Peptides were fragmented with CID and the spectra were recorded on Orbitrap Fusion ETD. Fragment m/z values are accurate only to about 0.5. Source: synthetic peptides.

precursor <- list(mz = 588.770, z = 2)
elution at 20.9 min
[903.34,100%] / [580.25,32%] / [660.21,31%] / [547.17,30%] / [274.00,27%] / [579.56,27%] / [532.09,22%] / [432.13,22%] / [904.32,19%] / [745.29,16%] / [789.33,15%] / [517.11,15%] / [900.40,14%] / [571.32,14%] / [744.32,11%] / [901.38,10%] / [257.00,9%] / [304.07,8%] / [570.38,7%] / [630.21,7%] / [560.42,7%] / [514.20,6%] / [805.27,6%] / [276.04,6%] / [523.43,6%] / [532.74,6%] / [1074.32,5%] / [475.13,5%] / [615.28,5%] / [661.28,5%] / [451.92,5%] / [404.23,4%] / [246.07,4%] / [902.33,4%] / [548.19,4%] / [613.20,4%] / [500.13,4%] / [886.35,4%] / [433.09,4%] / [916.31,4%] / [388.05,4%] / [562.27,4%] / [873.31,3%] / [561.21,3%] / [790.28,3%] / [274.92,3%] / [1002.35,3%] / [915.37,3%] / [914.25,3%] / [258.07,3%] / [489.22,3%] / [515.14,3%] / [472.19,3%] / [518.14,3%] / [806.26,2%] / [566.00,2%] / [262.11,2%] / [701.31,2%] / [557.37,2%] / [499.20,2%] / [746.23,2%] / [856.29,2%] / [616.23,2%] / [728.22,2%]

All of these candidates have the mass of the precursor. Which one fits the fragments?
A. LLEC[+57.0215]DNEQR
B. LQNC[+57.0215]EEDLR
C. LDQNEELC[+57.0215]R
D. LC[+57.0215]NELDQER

Answer D: LC[+57.0215]NELDQER. Matched b and y ion counts: 6 for A, 3 for B, 3 for C and 15 for D.

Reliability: 0.99
Ion assignments:
246.07,a2
257.00,b2-NH3
274.00,b2
304.07,y2
388.05,b3
432.13,y3
433.09,y3 isotope
499.20,b4-H2O
500.13,b4-NH3
517.11,b4
518.14,b4 isotope
532.09,y8++
547.17,y4
548.19,y4 isotope
579.56,parent-H2O++
613.20,b5-NH3
630.21,b5
660.21,y5
661.28,y5 isotope
728.22,b6-NH3
745.29,b6
746.23,b6 isotope
789.33,y6
790.28,y6 isotope
856.29,b7-NH3
873.31,b7
886.35,y7-NH3
903.34,y7
904.32,y7 isotope
1002.35,b8